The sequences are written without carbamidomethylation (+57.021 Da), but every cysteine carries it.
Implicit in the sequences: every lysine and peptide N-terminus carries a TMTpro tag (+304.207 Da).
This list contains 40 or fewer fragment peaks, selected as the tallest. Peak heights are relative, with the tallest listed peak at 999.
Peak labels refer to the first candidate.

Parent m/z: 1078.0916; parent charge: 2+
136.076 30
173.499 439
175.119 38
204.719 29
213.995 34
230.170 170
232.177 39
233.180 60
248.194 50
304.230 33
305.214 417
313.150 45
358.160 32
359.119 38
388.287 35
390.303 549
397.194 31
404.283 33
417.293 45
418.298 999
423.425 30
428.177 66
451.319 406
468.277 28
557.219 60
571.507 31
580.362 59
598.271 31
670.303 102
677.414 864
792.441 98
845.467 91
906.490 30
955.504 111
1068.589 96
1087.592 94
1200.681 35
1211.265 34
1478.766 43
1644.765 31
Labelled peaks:
m/z 451.319: y1
m/z 580.362: y2
m/z 677.414: y3
m/z 792.441: y4
m/z 955.504: y5
m/z 1068.589: y6
m/z 418.298: b1
m/z 845.467: b5
m/z 1087.592: b7
m/z 1200.681: b8
m/z 1478.766: b10
m/z 390.303: a1
m/z 313.150: PTN internal
m/z 358.160: DEL internal
m/z 359.119: NDE internal
m/z 428.177: PTND internal
m/z 557.219: PTNDE internal
m/z 670.303: PTNDEL internal
m/z 136.076: immonium Y
m/z 305.214: whole tag
Top hit: IPTNDELLYDPEK
Probability: 99%
Intensity explained: 77%
Backbone bonds with an ion: 8 of 12
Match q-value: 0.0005
Organism: Rattus norvegicus
Order not shown by the fragments: P2-D5, E6-L7

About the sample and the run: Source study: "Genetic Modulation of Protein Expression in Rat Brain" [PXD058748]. Organism of origin: Rattus norvegicus. Experimental condition: material: whole brain. The proteins were cleaved with trypsin. The mass spectrometer used was Orbitrap Fusion, with HCD as the fragmentation method.